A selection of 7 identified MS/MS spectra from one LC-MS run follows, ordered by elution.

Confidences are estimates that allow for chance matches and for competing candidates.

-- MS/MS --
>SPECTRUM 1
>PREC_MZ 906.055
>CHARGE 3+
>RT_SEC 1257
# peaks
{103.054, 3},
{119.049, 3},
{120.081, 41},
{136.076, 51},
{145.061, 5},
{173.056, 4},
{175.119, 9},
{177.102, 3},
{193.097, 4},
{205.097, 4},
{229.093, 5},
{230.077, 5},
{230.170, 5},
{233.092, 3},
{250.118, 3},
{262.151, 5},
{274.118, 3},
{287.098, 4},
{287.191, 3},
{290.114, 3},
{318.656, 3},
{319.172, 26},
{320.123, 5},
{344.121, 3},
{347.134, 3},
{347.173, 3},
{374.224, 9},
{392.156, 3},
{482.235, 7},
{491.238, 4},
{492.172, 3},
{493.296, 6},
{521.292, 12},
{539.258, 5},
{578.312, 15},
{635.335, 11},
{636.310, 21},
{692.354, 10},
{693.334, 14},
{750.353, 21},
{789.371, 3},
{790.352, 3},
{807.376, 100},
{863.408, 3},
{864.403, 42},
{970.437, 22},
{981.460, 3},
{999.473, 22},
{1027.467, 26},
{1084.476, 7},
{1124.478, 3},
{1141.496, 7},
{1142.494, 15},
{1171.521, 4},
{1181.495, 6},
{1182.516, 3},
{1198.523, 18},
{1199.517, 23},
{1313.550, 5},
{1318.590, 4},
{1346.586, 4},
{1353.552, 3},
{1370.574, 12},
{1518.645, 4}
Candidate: (+229.16)-GSFGGGDGYN(+0.98)GFGDGGNYGGGPGYGSR, 99%
Calculated mass: 2715.1425 Da; Source protein: Heteroous nuclear ribonucleoprotein A3 (HNRNPA3, A0A1D5PXH1); Species: Gallus gallus
Assignments: 120.081 [immonium F], 136.076 [immonium Y], 145.061 [internal GS], 173.056 [internal GD], 175.119 [y1+], 177.102 [internal FG-CO], 205.097 [internal FG], 229.093 [internal GGN], 230.077 [internal GGD], 230.170 [intact tag], 262.151 [y2+], 287.098 [internal GGGD], 287.191 [b1+], 318.656 [y6++], 319.172 [y3+], 320.123 [internal N(+0.98)GF], 344.121 [internal DGGN], 347.173 [y7++], 374.224 [b2+], 392.156 [internal GGNY], 482.235 [y4+], 493.296 [a3+], 521.292 [b3+], 539.258 [y5+], 578.312 [b4+], 635.335 [b5+], 636.310 [y6+], 692.354 [b6+], 693.334 [y7+], 750.353 [y8+], 789.371 [b7-H2O+], 790.352 [y9-NH3+], 807.376 [b7+], 864.403 [b8+], 970.437 [y10+], 999.473 [a9+], 1027.467 [b9+], 1084.476 [y11+], 1124.478 [b10-H2O+], 1141.496 [y12+], 1142.494 [b10+], 1171.521 [a11+], 1181.495 [b11-H2O+], 1198.523 [y13+], 1199.517 [b11+], 1313.550 [y14+], 1318.590 [a12+], 1346.586 [b12+], 1353.552 [y15-NH3+], 1370.574 [y15+], 1518.645 [b14+]

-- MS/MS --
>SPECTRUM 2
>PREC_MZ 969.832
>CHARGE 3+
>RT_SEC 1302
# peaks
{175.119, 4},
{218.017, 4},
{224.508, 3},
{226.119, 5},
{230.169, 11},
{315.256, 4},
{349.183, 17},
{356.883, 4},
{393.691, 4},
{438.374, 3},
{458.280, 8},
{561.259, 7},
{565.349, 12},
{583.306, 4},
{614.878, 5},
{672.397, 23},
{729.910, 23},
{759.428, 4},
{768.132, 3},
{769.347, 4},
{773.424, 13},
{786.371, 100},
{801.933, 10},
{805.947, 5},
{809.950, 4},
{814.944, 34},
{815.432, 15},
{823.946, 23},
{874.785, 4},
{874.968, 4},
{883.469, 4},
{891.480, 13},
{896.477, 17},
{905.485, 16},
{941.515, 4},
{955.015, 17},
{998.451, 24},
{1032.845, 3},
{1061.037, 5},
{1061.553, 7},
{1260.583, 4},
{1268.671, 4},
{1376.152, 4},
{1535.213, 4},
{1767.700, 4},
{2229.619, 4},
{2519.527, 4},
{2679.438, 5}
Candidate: (+229.16)-IDK(+229.16)VQSVDDSTYVPDPQPDSSR isolated at M+1, 99%
Calculated mass: 2905.4711 Da; Source protein: Sad1 and UNC84 domain containing 1 (SUN1, A0A8V0ZH50); Species: Gallus gallus
Assignments: 175.119 [y1+], 226.119 [internal PQ], 230.169 [intact tag], 315.256 [a1+], 349.183 [y3+], 393.691 [y7++], 458.280 [b2+], 561.259 [y5+], 565.349 [b6++], 614.878 [b7++], 672.397 [b8++], 729.910 [b9++], 769.347 [y7-NH3+], 773.424 [b10++], 786.371 [y7+], 814.944 [b11-H2O++], 815.432 [b11-NH3++], 823.946 [b11++], 896.477 [b12-H2O++], 905.485 [b12++], 955.015 [b13++], 998.451 [y9+], 1260.583 [y11+]

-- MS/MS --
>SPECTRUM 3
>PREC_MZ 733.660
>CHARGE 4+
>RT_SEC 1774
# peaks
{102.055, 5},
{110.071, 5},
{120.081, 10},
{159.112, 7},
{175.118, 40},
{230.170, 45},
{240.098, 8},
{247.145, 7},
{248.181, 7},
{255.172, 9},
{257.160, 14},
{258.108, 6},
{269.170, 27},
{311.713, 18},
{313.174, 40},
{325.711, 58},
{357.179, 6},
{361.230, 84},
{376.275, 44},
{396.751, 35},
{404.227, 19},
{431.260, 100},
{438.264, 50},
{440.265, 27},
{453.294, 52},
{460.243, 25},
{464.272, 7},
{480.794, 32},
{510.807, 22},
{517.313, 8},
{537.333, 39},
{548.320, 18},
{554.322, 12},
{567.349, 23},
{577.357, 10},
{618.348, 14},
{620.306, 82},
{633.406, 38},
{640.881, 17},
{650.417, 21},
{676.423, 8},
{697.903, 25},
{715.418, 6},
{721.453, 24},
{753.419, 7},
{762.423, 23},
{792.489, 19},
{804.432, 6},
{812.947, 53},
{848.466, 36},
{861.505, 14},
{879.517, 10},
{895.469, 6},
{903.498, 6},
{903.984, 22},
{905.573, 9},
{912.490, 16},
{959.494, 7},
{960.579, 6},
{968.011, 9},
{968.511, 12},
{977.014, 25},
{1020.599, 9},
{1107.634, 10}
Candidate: (+229.16)-AHVLAASVEQATENFLDK(+229.16)GDK(+229.16) isolated at M+1, 99%
Calculated mass: 2929.6118 Da; Source protein: Catenin alpha-1 (CTNNA1, A0A8V0XTR4); Species: Gallus gallus
Assignments: 102.055 [immonium E], 110.071 [immonium H], 120.081 [immonium F], 230.170 [intact tag], 240.098 [internal EQ-H2O], 258.108 [internal EQ], 269.170 [b3++], 325.711 [b4++], 361.230 [b5++], 376.275 [y1+], 396.751 [b6++], 431.260 [b7-H2O++], 438.264 [b2+], 440.265 [b7++], 453.294 [y4++], 480.794 [b8-H2O++], 510.807 [y5++], 537.333 [b3+], 548.320 [y3+], 554.322 [b9++], 567.349 [y6++], 618.348 [b10++], 640.881 [y7++], 650.417 [b4+], 697.903 [y8++], 721.453 [b5+], 753.419 [y9-H2O++], 762.423 [y9++], 792.489 [b6+], 804.432 [y10-NH3++], 812.947 [y10++], 848.466 [y11++], 861.505 [b7-H2O+], 879.517 [b7+], 903.498 [y12-H2O++], 903.984 [y12-NH3++], 905.573 [y4+], 912.490 [y12++], 960.579 [b8-H2O+], 968.011 [y13-H2O++], 968.511 [y13-NH3++], 977.014 [y13++], 1020.599 [y5+], 1107.634 [b9+]

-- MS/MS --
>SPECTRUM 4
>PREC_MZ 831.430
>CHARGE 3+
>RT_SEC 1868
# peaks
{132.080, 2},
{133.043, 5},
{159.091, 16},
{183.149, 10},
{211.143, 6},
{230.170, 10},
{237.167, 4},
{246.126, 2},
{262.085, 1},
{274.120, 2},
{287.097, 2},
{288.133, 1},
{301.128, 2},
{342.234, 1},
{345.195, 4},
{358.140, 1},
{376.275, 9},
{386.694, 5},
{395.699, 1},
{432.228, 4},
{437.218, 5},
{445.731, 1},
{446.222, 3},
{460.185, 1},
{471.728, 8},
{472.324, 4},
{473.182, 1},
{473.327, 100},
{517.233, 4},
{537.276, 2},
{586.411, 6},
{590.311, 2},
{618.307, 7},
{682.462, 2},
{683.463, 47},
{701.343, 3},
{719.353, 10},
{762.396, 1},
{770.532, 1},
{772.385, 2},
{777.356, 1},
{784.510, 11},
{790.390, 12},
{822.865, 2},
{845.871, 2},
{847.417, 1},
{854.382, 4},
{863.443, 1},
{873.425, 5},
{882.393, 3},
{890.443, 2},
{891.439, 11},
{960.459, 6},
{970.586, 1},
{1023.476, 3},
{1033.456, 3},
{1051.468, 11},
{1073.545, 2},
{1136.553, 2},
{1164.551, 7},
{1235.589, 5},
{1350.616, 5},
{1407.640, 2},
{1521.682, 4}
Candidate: (+229.16)-DSWTATC(+57.02)LADGNWTPLPK(+229.16) isolated at M+1, 99%
Calculated mass: 2490.2619 Da; Source protein: Sushi domain-containing protein (A0A8V1ACY5); Species: Gallus gallus
Assignments: 133.043 [immonium C(cam)], 159.091 [immonium W], 183.149 [internal PL-CO], 211.143 [internal PL], 230.170 [intact tag], 237.167 [y2++], 246.126 [internal C(+57.02)L-CO], 262.085 [internal TC(+57.02)], 274.120 [internal C(+57.02)L], 287.097 [internal DGN], 288.133 [internal WT], 301.128 [internal NW], 342.234 [y4++], 345.195 [b1+], 376.275 [y1+], 432.228 [b2+], 460.185 [internal C(+57.02)LAD], 473.327 [y2+], 586.411 [y3+], 590.311 [a3+], 618.307 [b3+], 683.463 [y4+], 701.343 [b4-H2O+], 719.353 [b4+], 762.396 [a5+], 772.385 [b5-H2O+], 784.510 [y5+], 790.390 [b5+], 863.443 [a6+], 873.425 [b6-H2O+], 891.439 [b6+], 970.586 [y6+], 1023.476 [a7+], 1033.456 [b7-H2O+], 1051.468 [b7+], 1136.553 [a8+], 1164.551 [b8+], 1235.589 [b9+], 1350.616 [b10+], 1407.640 [b11+], 1521.682 [b12+]

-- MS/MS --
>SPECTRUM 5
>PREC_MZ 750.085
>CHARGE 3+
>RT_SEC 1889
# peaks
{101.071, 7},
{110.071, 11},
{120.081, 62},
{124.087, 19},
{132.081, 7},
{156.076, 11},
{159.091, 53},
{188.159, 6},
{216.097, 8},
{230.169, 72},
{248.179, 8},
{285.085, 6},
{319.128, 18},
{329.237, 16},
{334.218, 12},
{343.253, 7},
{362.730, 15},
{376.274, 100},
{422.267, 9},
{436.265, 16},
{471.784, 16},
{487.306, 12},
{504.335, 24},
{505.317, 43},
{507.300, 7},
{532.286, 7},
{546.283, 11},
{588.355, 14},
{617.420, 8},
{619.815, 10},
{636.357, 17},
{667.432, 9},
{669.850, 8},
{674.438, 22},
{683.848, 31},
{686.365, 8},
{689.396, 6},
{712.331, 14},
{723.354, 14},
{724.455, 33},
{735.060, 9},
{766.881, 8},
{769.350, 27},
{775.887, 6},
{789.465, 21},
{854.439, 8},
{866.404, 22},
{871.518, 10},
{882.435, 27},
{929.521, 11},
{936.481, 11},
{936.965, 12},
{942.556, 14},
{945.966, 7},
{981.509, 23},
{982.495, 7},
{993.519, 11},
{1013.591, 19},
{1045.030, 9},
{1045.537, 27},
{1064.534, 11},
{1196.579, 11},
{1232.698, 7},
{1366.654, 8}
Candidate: (+229.16)-VPLQGFAALEGM(+15.99)N(+0.98)GIQK(+229.16), 90%
Calculated mass: 2247.2339 Da
Assignments: 101.071 [immonium Q], 120.081 [immonium F], 230.169 [intact tag], 329.237 [b1+], 376.274 [y1+], 487.306 [y2-NH3+], 504.335 [y2+], 617.420 [y3+], 667.432 [b4+], 674.438 [y4+], 724.455 [b5+], 789.465 [y5+], 871.518 [b6+], 929.521 [y7-CH4SO+], 942.556 [b7+], 993.519 [y7+], 1013.591 [b8+]

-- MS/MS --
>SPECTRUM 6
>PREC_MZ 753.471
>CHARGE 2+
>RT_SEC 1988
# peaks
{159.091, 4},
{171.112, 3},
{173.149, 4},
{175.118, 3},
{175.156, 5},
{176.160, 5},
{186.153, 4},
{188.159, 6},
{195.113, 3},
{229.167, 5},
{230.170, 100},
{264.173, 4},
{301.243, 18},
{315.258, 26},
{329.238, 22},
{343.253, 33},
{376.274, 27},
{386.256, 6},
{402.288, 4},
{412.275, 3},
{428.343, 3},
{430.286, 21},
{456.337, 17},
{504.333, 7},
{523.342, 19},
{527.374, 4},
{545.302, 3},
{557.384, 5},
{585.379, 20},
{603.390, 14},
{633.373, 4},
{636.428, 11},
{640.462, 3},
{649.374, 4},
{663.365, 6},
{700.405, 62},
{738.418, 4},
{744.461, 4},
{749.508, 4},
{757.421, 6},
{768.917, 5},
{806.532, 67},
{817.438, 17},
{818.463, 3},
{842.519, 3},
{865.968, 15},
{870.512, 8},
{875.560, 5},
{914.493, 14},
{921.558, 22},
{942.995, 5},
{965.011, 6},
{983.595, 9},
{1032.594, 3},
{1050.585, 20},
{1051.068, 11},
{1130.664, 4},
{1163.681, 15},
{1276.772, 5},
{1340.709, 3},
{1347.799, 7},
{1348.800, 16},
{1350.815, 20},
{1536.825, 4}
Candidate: (+229.16)-ILEN(+0.98)GLLFK(+229.16), 99%
Calculated mass: 1504.9271 Da; Source protein: Glycerol-3-phosphate dehydrogenase [NAD(+)] (GPD1L, F1P0W8); Species: Gallus gallus
Assignments: 171.112 [internal GL], 230.170 [intact tag], 315.258 [a1+], 343.253 [b1+], 376.274 [y1+], 428.343 [a2+], 456.337 [b2+], 523.342 [y2+], 557.384 [a3+], 585.379 [b3+], 636.428 [y3+], 700.405 [b4+], 744.461 [precursor-H2O++], 749.508 [y4+], 757.421 [b5+], 806.532 [y5+], 842.519 [a6+], 870.512 [b6+], 921.558 [y6+], 983.595 [b7+], 1032.594 [y7-H2O+], 1130.664 [b8+], 1163.681 [y8+]

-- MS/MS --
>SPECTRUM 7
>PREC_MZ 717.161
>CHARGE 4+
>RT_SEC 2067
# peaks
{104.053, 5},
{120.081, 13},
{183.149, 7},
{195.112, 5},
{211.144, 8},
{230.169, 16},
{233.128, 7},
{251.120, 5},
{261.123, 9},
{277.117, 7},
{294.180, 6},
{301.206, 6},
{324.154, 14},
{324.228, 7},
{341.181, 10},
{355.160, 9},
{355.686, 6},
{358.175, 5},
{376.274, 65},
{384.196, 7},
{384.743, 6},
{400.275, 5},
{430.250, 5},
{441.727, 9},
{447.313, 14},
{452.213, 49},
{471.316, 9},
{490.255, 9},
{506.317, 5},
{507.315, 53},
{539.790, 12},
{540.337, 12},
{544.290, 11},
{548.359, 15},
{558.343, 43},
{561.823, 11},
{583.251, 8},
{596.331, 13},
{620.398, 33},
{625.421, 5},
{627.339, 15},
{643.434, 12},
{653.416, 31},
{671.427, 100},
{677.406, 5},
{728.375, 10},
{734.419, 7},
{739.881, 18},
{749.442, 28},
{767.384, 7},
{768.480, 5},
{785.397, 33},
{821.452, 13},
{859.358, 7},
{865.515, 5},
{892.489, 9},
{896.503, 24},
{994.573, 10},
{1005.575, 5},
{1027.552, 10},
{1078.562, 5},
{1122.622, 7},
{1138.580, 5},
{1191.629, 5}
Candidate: (+229.16)-AENPSGPPVLVVPYPILASGETAK(+229.16) isolated at M+1, 99%
Calculated mass: 2863.6101 Da; Source protein: Zinc finger protein 362 (ZNF362, A0A8V0Z2Z9); Species: Gallus gallus
Assignments: 230.169 [intact tag], 294.180 [internal PPV], 301.206 [b1+], 324.228 [internal PIL], 358.175 [internal PYP], 376.274 [y1+], 430.250 [b2+], 447.313 [y2+], 544.290 [b3+], 548.359 [y3+], 677.406 [y4+], 728.375 [b5+], 734.419 [y5+], 767.384 [b6-H2O+], 785.397 [b6+], 821.452 [y6+], 892.489 [y7+], 1005.575 [y8+], 1078.562 [b9+]

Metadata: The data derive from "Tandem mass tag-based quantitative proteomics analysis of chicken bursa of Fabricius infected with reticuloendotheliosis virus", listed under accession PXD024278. The biological source of the sample is Gallus gallus. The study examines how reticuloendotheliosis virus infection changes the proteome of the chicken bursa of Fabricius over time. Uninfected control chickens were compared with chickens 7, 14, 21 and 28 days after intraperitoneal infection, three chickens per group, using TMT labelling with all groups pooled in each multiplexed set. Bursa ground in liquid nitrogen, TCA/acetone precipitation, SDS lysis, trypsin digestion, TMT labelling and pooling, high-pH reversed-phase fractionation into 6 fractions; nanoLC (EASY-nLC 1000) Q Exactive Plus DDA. Sample details: strain: specific-pathogen-free chicken; material: bursa of Fabricius; fraction: 5. Digested with trypsin. Mass spectrometer: Q Exactive Plus. Fragmentation method: HCD.